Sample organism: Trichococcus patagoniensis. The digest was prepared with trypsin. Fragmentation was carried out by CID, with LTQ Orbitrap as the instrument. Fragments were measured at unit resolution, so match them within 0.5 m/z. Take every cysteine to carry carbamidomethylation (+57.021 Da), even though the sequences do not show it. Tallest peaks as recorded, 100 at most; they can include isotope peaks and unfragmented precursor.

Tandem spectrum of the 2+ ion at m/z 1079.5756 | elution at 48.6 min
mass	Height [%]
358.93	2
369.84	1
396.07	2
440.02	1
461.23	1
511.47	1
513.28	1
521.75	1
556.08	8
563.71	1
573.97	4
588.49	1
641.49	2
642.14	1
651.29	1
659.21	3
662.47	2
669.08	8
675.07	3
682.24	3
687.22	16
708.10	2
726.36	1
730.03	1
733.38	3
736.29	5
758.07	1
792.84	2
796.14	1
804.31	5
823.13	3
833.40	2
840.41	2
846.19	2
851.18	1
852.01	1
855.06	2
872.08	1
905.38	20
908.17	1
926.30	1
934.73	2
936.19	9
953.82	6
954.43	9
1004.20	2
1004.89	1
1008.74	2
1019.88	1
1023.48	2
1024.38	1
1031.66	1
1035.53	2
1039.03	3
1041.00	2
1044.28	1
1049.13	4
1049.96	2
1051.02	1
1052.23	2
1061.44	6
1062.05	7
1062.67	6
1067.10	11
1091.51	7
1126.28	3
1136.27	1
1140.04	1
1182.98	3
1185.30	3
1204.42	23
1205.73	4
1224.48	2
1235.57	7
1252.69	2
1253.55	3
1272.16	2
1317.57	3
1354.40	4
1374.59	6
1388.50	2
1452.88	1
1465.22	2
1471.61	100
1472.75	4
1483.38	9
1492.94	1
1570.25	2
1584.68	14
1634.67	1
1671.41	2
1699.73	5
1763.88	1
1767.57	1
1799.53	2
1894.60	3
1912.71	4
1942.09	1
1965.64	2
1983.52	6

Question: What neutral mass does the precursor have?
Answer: Applying (m/z − 1.00728) × 2 yields 2157.137 Da.

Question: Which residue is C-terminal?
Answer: R (arginine).

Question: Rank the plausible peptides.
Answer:
#1 SEELDLPGILSVTESTQIAR [99%]

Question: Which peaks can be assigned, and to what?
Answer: {"1471.61": "y14", "1204.42": "y11", "905.38": "y8", "687.22": "b6", "1584.68": "y15", "1067.10": "b10", "1483.38": "b14", "936.19": "b9-H2O", "954.43": "b9", "669.08": "b6-H2O", "556.08": "b5-H2O", "1091.51": "y10", "1235.57": "b12-H2O", "1374.59": "y13", "804.31": "y7", "1699.73": "y16", "736.29": "y14²⁺", "573.97": "b5", "1472.75": "y14 iso1", "1354.40": "b13", "1912.71": "b18", "823.13": "b8-H2O", "675.07": "y6", "1253.55": "b12", "1317.57": "y12", "1799.53": "b17", "1004.20": "y9", "792.84": "y15²⁺", "358.93": "y3"}